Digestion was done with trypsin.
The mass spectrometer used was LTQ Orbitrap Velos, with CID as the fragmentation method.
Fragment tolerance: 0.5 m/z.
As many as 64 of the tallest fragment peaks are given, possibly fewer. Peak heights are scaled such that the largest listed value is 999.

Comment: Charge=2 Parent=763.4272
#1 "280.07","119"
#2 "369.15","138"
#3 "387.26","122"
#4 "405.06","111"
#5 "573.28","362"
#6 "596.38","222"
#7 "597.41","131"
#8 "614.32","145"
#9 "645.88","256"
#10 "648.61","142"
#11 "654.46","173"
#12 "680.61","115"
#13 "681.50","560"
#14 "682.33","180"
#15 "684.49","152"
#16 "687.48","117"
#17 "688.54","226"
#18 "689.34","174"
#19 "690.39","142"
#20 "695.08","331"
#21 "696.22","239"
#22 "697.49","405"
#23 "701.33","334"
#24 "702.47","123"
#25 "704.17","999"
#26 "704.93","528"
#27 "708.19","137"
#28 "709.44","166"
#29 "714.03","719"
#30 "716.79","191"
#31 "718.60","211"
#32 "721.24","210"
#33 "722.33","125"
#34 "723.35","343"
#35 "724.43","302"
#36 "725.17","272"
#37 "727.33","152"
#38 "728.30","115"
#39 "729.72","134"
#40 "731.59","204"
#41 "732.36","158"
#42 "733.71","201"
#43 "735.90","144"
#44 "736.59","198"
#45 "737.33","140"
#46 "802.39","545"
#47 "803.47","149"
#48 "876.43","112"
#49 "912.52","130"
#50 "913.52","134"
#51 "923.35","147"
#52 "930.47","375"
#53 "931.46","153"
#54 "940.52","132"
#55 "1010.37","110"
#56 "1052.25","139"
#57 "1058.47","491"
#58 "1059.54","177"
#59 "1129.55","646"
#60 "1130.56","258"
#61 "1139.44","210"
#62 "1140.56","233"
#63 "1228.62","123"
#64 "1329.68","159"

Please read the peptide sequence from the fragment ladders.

The neutral mass calculated from the precursor m/z 763.4272 and charge 2+ is 1524.840 Da.

y ladder, starting at 19.018 for water plus a proton, read from the C-terminus:
y ion 387.26: +368.24 = a stretch that the mass alone does not identify
y ion 573.28: +186.02 = a mass that would fit W, or A + D, or E + G, or S + V
y ion 701.33: +128.05 = K/Q
y ion 802.39: +101.06 = T
y ion 930.47: +128.08 = K/Q
y ion 1058.47: +128.00 = K/Q
y ion 1129.55: +71.08 = A
y ion 1228.62: +99.07 = V
y ion 1329.68: +101.06 = T
Subtract the last y ion from the whole peptide (MH+): 196.17 = a mass that would fit P + V

b ladder, read from the N-terminal end, beginning with a proton (1.007):
b ion 596.38: +595.37 = a stretch that the mass alone does not identify
b ion 1010.37: +413.99 = a stretch that the mass alone does not identify
b ion 1139.44: +129.07 = E
Difference between MH+ less water and the last b ion: 368.40 = a stretch that the mass alone does not identify

Joining the ladders at b 1010.37 and y 573.28: 56.80 = G

Sequence with mass gaps: {196.17}TVA(K/Q)(K/Q)T(K/Q)GE{368.24}.

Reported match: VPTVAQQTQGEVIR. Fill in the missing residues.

The gap of 196.17 is VP, calculated 196.121.
The gap of 368.24 is VIR, calculated 368.254.
The peptide's calculated mass is 1524.826 Da.

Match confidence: 99%
Identified fragments:
387.26 y3
573.28 y5
701.33 y6
802.39 y7
930.47 y8
1058.47 y9
1129.55 y10
1228.62 y11
1329.68 y12
714.03 y13++
596.38 b6
1010.37 b10
1139.44 b11
280.07 b3-H2O
369.15 a4 or y3-H2O
702.47 y6 isotope
803.47 y7 isotope
931.46 y8 isotope
1059.54 y9 isotope
1130.56 y10 isotope